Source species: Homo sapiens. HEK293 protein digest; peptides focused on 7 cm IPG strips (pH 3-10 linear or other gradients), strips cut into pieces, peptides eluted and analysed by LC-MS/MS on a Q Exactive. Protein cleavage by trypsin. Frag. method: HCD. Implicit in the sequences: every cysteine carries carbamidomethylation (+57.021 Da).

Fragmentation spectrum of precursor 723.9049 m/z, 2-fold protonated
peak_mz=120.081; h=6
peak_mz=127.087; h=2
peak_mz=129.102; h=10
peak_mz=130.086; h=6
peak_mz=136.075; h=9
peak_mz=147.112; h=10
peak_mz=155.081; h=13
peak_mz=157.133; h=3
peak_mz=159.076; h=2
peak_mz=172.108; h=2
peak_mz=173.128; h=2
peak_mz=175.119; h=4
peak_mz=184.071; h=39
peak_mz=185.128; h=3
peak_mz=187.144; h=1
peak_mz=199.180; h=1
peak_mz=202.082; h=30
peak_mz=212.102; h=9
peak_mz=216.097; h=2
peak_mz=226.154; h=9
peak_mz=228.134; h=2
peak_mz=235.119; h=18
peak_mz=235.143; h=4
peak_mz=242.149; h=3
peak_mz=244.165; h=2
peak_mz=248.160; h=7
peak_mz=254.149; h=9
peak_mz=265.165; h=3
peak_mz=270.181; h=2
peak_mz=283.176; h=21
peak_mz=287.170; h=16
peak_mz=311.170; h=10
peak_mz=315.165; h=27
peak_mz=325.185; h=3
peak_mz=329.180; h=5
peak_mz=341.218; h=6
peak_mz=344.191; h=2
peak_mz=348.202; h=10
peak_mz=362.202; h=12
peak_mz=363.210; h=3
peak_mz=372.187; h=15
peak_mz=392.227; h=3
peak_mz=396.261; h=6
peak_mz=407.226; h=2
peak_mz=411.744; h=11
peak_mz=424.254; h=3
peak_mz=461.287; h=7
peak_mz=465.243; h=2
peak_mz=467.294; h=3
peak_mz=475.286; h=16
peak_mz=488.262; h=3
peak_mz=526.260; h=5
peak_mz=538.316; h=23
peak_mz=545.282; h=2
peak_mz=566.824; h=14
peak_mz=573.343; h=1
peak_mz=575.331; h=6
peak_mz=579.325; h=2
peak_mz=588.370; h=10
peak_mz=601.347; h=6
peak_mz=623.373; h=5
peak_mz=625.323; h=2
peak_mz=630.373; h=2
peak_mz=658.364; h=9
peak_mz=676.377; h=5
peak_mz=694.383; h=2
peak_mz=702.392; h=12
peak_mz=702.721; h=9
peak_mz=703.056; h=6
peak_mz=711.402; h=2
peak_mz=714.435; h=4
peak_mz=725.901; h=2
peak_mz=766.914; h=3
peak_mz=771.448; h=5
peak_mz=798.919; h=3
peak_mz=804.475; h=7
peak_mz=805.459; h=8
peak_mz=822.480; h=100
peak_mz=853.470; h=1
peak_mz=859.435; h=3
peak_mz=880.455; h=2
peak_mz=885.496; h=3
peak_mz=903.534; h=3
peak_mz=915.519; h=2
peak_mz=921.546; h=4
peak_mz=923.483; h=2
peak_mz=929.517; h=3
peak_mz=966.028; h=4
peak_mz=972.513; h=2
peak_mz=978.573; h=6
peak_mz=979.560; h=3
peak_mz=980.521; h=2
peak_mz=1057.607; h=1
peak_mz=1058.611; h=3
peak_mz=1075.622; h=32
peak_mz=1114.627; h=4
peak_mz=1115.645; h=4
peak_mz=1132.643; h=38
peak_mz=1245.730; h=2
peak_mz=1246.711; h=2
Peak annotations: 147.112 y1 +K | 248.160 y2 +T | 362.202 y3 +N | 475.286 y4 +I | 588.370 y5 +I | 822.480 y7 +PH | 411.744 y7^2 | 921.546 y8 +V | 978.573 y9 +G | 1075.622 y10 +P | 538.316 y10^2 | 1132.643 y11 +G | 566.824 y11^2 | 1245.730 y12 +L | 623.373 y12^2 | 202.082 b2 +(carb)-SA | 315.165 b3 +L | 372.187 b4 +G | 526.260 b6 +PG | 625.323 b7 +V | 859.435 b9 +PH | 129.102 y1-H2O | 130.086 y1-NH3 | 344.191 y3-H2O | 804.475 y7-H2O | 805.459 y7-NH3 | 903.534 y8-H2O | 1057.607 y10-H2O | 1114.627 y11-H2O | 184.071 b2-H2O | 287.170 a3 | 127.087 internal GP-CO | 155.081 internal GP | 157.133 internal AL-CO | 185.128 internal AL | 212.102 internal GPG | 216.097 internal NT | 228.134 internal IN | 235.119 internal PH | 242.149 internal ALG | 254.149 internal PGV | 311.170 internal GPGV | 325.185 internal LGPG | 329.180 internal INT | 341.218 internal IIN | 348.202 internal PHI | 461.287 internal PHII | 488.262 internal PGVPH | 575.331 internal PHIIN | 601.347 internal PGVPHI | 676.377 internal PHIINT
First choice: (carb)-SALGPGVPHIINTK
P(correct): 99%
Modified residues: carbamylation on the N-terminus
Molecular formula: C64H107N19O19
Calculated monoisotopic mass: 1445.7991 Da
Matched intensity: 76%
Cleavages seen: 11 of 13
Protein match: DNA-directed RNA polymerase I subunit RPA49 (POLR1E, Q9GZS1)
Residues: 296-309
Taxon: Homo sapiens
Neutral mass: 1445.795 Da
Stretches of unproven order: S1-A2, P8-H9